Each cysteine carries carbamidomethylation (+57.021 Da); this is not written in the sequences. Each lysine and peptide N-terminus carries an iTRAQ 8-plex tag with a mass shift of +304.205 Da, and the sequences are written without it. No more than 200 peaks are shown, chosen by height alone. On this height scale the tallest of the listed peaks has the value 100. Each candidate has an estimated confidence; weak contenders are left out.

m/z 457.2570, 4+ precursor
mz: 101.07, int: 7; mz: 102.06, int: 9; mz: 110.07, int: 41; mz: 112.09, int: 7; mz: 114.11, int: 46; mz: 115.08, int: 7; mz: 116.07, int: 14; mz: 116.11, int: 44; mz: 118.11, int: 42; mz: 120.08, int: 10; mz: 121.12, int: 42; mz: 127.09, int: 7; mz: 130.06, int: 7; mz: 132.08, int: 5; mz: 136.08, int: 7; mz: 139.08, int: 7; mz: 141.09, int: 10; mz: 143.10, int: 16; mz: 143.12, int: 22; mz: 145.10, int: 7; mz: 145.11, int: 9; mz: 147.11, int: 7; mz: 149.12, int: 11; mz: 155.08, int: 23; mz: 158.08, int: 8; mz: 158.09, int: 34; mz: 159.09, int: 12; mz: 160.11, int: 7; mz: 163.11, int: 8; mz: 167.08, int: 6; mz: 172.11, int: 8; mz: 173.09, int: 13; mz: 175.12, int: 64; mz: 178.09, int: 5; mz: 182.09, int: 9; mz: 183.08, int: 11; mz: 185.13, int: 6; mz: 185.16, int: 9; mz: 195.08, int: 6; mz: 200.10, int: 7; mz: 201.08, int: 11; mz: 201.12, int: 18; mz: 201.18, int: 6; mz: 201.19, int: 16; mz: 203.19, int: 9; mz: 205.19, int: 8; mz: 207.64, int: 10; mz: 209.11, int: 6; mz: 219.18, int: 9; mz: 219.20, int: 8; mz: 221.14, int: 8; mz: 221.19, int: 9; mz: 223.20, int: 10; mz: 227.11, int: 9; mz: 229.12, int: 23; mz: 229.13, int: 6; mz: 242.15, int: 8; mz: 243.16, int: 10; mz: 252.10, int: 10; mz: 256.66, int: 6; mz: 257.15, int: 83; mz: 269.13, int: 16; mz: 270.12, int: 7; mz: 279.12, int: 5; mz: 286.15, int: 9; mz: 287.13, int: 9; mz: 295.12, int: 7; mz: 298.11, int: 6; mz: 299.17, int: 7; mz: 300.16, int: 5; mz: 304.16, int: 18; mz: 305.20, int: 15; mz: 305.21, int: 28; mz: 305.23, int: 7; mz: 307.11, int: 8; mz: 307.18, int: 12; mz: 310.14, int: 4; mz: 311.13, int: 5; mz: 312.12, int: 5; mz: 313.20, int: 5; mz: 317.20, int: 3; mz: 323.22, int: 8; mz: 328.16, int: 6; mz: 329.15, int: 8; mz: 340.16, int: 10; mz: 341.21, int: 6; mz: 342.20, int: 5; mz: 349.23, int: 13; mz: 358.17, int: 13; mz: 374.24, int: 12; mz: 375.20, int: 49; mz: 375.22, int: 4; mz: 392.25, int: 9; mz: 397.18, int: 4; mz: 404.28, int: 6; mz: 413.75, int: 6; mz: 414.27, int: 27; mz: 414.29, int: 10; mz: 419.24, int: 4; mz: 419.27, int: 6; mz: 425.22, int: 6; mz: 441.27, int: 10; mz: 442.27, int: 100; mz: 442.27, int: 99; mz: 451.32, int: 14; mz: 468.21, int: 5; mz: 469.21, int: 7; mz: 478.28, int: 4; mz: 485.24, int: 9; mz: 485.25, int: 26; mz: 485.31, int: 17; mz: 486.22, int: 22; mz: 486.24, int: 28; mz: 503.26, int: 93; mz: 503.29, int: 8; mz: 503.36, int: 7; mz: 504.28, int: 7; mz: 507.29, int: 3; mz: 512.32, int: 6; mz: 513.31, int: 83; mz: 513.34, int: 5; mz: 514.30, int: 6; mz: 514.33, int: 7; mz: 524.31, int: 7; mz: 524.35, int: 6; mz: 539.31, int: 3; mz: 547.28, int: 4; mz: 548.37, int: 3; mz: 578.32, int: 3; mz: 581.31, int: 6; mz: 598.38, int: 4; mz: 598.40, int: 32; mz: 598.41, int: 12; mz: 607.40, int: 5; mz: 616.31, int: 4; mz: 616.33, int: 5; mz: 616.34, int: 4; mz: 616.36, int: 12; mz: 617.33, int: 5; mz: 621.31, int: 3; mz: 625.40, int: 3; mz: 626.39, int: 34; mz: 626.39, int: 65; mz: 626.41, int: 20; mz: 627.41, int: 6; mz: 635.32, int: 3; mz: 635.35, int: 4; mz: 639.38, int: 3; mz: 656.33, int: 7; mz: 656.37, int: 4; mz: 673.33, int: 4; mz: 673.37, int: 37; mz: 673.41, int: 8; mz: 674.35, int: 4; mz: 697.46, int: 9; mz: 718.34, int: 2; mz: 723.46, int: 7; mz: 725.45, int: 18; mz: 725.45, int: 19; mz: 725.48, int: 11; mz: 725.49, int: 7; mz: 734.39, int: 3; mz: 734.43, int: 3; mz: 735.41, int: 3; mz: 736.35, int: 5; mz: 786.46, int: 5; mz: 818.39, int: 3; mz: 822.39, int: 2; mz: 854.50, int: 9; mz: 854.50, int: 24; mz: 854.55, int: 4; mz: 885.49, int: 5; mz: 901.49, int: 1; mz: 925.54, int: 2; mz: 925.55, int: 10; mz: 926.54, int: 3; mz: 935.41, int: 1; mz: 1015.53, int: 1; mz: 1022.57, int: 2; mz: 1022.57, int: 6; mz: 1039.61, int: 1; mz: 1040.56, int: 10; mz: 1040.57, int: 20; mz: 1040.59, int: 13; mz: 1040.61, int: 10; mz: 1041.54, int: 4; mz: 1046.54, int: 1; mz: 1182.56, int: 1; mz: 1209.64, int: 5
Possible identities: {"HALVEADIGIQAER": "99%"}
Modifications: only the fixed ones
Theoretical neutral mass: 1825.0001 Da
Mass error: -0.6 ppm
Cleavages seen: 13 of 13
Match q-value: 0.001
Protein match: Spectrin beta chain (SPTBN1, A0ABI7VQT8)
Residues whose order the peaks leave open: none
Matched peaks: 442.27 b1 | 503.26 y4 | 257.15 b2²⁺ | 513.31 b2 | 626.39 b3 | 175.12 y1 | 375.20 y3 | 114.11 reporter ion | 116.11 reporter ion | 121.12 reporter ion | 118.11 reporter ion | 110.07 immonium H | 673.37 y6 | 158.09 y1-NH3 | 598.40 a3 | 305.21 whole tag | 414.27 a1 | 854.50 b5 | 229.12 int(VE) | 1040.57 b7 | 725.45 b4 | 201.12 int(VE-CO) | 304.16 y2 | 485.31 a2 | 358.17 y3-NH3 | 925.55 b6 | 286.15 y2-H2O | 102.06 immonium E | 287.13 y2-NH3 | 485.24 y4-H2O | 697.46 a4 | 329.15 int(QAE) | 299.17 int(GIQ) | 656.33 y6-NH3 | 101.07 immonium Q | 112.09 immonium R-NH3 | 185.13 int(AL) | 300.16 y5-NH3²⁺ | 342.20 int(LVE) | 786.46 y7 | 616.34 y5 | 926.54 b6 13C | 1022.57 b7-H2O

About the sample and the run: Sample origin: Felis catus. Experimental condition: time: 7 days post-infection. Proteins were cut into peptides with trypsin. Instrument of acquisition: TripleTOF 5600.